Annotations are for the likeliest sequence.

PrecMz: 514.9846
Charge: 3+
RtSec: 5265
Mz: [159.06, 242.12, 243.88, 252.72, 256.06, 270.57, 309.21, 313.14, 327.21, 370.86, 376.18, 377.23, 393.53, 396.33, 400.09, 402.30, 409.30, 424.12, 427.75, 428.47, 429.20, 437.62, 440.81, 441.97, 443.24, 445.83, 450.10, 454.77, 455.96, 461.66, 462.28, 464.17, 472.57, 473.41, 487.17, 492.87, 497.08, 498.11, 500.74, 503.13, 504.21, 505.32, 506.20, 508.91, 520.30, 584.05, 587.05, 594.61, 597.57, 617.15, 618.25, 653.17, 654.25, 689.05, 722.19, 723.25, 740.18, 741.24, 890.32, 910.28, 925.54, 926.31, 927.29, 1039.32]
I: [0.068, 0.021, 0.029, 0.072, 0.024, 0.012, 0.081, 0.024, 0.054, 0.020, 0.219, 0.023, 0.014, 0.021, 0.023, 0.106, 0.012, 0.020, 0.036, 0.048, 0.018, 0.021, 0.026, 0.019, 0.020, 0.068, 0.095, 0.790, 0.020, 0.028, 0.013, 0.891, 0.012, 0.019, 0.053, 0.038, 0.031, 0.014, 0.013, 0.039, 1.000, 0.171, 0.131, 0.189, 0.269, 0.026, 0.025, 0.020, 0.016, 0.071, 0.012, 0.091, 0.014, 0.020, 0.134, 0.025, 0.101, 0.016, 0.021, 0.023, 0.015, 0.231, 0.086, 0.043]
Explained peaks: 376.18 [y1 +K[TMT6plex]], 504.21 [y2 +Q], 617.15 [y3 +I], 309.21 [y3(2+)], 402.30 [y4(2+) +W], 890.32 [y5 +S], 445.83 [y5(2+)], 653.17 [b4], 327.21 [b4(2+)], 740.18 [b5 +S], 926.31 [b6 +W], 464.17 [b6(2+)], 1039.32 [b7 +I], 520.30 [b7(2+)], 584.05 [b8(2+) +Q], 487.17 [y2-NH3], 722.19 [b5-H2O], 454.77 [b6-H2O(2+)], 508.91 [precursor-H2O(3+)], 159.06 [immonium W], 377.23 [y1 13C], 505.32 [y2 13C], 618.25 [y3 13C], 654.25 [b4 13C], 741.24 [b5 13C], 927.29 [b6 13C]
Potential peptides:
#1 [TMT6plex]-VNPLSWIQK[TMT6plex] 99%
Mods: a TMT 6/10/11-plex tag on the N-terminus and a TMT 6/10/11-plex tag on K9 | Formula: C67[13C]8H121N15[15N]2O17 | Mass error: -1.0 ppm | Explained intensity: 82% | Bonds covered: 5 of 8 | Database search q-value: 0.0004 | Observed mass: 1541.932 Da | Order taken from the database: V1-L4

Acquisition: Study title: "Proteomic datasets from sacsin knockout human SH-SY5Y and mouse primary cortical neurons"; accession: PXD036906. Taxon: Mus musculus. Proteolysis: trypsin. Dissociation method: CID. Expect fragment mass errors of up to 0.5 m/z.